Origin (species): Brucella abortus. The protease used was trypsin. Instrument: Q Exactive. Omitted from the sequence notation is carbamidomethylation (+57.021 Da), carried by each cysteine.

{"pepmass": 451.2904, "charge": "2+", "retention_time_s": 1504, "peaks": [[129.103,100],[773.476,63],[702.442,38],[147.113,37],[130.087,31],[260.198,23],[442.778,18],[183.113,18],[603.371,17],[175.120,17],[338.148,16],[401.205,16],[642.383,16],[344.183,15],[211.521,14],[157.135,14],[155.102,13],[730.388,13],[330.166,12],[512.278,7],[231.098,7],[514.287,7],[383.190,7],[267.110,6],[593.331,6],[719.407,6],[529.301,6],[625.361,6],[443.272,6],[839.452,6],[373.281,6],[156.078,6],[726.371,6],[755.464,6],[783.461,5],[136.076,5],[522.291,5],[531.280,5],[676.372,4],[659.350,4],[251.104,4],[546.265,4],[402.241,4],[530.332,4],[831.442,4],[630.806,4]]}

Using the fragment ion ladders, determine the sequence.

For the precursor at m/z 451.2904 in charge state 2+, the neutral mass is 900.566 Da.

y-ion ladder, read starting at the C-terminus, from H2O plus a proton (19.018):
y1 147.113: +128.095 = K
y2 260.198: +113.085 = L/I
y3 373.281: +113.083 = L/I
y5 603.371: +230.090 = possibly E + T, or M + V
y6 702.442: +99.071 = V
y7 773.476: +71.034 = A
The last y ion falls 128.10 short of MH+, which corresponds to K

b series (read from the N-terminus; start 1.007, a proton):
b(n) 529.301: +528.294 = unidentified residues
b(n) 642.383: +113.082 = L/I
b(n) 755.464: +113.081 = L/I
The whole peptide (MH+ - H2O) lies 128.10 above the last b ion, matching K

What the steps support is KAV<230.090>LLK; they leave the rest open. Leu and Ile weigh the same, so both are written L.

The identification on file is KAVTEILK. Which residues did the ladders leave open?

- TE: calculated 230.090, observed 230.090
The whole peptide comes to 900.564 Da, against 900.566 measured.

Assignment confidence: 99%
Peak labels: y1-H2O 129.103; y1-NH3 130.087; y1 147.113; b2-NH3 183.113; internal-TE 231.098; y2 260.198; internal-VTE 330.166; internal-TEI 344.183; y3 373.281; internal-AVTE 401.205; precursor-NH3^2 442.778; b5-NH3 512.278; b5 529.301; y5 603.371; b6-NH3 625.361; b6 642.383; y6 702.442; b7 755.464; y7 773.476